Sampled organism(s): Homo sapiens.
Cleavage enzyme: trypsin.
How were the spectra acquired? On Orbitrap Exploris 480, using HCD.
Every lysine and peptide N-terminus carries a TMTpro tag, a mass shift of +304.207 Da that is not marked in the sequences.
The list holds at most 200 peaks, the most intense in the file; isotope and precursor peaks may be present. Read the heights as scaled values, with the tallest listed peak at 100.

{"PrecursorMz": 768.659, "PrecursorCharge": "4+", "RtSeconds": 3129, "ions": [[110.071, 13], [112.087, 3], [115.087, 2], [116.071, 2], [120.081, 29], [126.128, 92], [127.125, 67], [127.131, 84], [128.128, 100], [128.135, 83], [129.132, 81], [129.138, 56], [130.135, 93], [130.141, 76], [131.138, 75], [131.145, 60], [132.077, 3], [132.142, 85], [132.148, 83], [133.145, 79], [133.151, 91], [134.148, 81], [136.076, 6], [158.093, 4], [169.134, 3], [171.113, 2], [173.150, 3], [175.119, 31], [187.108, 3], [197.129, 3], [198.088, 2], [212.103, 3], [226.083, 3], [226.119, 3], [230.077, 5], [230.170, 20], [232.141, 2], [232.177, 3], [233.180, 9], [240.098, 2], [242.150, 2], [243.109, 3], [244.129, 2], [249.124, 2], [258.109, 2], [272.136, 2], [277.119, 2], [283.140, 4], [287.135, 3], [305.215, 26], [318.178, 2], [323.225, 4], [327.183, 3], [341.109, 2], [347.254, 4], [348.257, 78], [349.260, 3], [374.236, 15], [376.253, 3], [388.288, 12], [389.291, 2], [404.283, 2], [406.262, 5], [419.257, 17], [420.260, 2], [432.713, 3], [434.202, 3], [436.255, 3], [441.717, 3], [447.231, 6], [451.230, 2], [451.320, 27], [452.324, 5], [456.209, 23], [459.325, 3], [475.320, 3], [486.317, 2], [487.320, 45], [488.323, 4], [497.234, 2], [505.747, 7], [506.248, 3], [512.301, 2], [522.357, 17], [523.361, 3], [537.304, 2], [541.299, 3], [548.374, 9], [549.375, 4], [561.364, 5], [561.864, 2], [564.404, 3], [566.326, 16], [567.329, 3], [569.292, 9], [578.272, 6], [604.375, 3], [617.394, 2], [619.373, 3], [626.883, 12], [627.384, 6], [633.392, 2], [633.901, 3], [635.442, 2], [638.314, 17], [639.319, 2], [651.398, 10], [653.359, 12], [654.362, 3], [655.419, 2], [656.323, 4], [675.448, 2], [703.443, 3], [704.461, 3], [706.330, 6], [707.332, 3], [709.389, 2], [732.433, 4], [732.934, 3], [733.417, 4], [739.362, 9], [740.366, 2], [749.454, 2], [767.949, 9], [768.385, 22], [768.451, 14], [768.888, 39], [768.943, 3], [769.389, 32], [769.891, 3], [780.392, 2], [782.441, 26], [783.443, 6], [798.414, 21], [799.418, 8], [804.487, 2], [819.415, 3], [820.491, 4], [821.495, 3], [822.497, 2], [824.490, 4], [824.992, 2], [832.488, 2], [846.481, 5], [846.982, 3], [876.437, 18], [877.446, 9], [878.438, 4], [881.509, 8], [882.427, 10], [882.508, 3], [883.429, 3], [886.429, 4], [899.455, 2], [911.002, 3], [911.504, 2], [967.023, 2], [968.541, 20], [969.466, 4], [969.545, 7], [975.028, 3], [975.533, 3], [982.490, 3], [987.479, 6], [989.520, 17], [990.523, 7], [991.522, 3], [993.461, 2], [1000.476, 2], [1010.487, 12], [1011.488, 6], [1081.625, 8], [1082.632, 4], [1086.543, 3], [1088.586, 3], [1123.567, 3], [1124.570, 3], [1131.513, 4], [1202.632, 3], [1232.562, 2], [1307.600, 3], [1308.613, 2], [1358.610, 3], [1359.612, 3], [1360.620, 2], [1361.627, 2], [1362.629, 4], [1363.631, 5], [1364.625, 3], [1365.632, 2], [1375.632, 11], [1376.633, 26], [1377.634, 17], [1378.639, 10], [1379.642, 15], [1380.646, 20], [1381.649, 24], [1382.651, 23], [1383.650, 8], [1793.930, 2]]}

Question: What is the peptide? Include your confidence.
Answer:
- NFSDNQLQEGKNVIGLQMGTNR 99%

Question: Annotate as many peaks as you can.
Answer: imm. R-17 at 112.087 | imm. F at 120.081 | reporter at 126.128 | reporter at 127.125 | reporter at 127.131 | reporter at 128.128 | reporter at 128.135 | reporter at 129.132 | reporter at 129.138 | reporter at 130.135 | reporter at 130.141 | reporter at 131.138 | reporter at 131.145 | reporter at 132.142 | reporter at 132.148 | reporter at 133.145 | reporter at 133.151 | reporter at 134.148 | y1-17 at 158.093 | y1 at 175.119 | y2-17 at 272.136 | tag ion at 305.215 | b1 at 419.257 | b1 isotope at 420.260 | y4 at 447.231 | b2 at 566.326 | b2 isotope at 567.329 | y5 at 578.272 | int GKN at 604.375 | int EGK at 619.373 | b3 at 653.359 | b3 isotope at 654.362 | int GKNV at 703.443 | y6 at 706.330 | y6 isotope at 707.332 | int EGKN at 733.417 | y7 at 819.415 | y13^2 at 846.481 | y13^2 isotope at 846.982 | y8 at 876.437 | y8 isotope at 877.446 | b5 at 882.427 | b5 isotope at 883.429 | y14^2 at 911.002 | y14^2 isotope at 911.504 | y15^2 at 975.028 | y15^2 isotope at 975.533 | a6 at 982.490 | y9 at 989.520 | y9 isotope at 990.523 | y9 2nd isotope at 991.522 | b6-17 at 993.461 | b6 at 1010.487 | b6 isotope at 1011.488 | y10 at 1088.586 | b7 at 1123.567 | b7 isotope at 1124.570 | y11 at 1202.632

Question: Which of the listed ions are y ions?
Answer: y1, y4, y5, y6, y7, y8, y9, y10, y11, y13, y14 and y15.